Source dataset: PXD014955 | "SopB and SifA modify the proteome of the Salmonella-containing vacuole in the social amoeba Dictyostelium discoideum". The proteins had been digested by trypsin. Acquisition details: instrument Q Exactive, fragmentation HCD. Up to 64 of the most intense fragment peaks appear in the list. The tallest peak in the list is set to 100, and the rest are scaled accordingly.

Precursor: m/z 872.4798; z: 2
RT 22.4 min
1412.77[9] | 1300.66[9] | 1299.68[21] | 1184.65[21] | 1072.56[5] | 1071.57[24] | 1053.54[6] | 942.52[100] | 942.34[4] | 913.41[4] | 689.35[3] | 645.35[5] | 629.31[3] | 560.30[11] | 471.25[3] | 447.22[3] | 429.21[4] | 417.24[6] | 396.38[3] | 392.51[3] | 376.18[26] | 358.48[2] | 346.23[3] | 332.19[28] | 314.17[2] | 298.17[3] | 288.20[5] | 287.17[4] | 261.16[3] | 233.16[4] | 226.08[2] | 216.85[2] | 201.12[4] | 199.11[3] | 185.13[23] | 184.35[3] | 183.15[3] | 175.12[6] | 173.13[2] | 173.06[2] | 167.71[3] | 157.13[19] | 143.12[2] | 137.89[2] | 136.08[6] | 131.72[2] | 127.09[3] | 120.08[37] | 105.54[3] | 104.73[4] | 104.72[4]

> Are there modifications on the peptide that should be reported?
No.

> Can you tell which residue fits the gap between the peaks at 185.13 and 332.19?
The spacing comes out at 147.06. That corresponds to phenylalanine (F), residue mass 147.07.

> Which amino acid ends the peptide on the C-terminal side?
R, arginine.

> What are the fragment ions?
175.12 (y1); 288.20 (y2); 417.24 (y3); 645.35 (y5); 942.52 (y8); 1071.57 (y9); 1184.65 (y10); 1299.68 (y11); 1412.77 (y12); 185.13 (b2); 332.19 (b3); 560.30 (b5); 1053.54 (y9-H2O); 157.13 (a2); 173.13 (internal-TV-CO); 199.11 (internal-PT); 201.12 (internal-TV); 233.16 (internal-IF-CO); 261.16 (internal-IF); 298.17 (internal-PTV); 376.18 (internal-FLD); 120.08 (Imm-F)

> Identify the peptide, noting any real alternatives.
AIFLDLEPTVIDEIR [very high, 99%]

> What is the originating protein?
Tubulin alpha chain (tubA, P32255, Dictyostelium discoideum), residues 71 to 85.

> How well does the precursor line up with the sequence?
Theoretical m/z 872.4800; mass error -0.2 ppm.

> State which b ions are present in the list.
b2, b3 and b5.